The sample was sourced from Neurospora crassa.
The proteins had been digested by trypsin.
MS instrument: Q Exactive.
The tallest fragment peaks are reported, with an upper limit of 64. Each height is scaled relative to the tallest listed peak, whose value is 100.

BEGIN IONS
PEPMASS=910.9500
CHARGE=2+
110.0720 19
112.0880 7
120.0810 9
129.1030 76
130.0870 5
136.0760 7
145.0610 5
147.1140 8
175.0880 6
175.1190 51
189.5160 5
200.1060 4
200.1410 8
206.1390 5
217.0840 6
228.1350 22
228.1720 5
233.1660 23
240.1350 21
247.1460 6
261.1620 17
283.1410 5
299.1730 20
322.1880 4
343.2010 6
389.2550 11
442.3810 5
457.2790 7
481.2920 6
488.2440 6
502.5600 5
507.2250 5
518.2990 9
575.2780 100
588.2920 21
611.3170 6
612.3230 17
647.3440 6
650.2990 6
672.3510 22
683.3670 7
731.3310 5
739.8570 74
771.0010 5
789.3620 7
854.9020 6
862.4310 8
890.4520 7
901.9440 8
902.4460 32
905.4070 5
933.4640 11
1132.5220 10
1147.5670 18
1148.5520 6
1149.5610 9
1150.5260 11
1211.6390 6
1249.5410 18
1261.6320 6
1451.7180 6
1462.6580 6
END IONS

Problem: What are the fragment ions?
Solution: 575.28 = y8^2; 739.86 = y11^2; 175.12 = y1; 902.45 = parent-NH3^2; 672.35 = b6; 389.26 = y3; 1132.52 = y8-NH3; 518.30 = y4; 1149.56 = y8; 901.94 = parent-H2O^2; 112.09 = immonium R-NH3; 217.08 = internal DT; 343.20 = b3; 647.34 = y5; 731.33 = y11-NH3^2; 228.17 = b2

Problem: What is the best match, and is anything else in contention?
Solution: KVDTIDWC(+57.02)REELTR
Estimated confidence: 0.99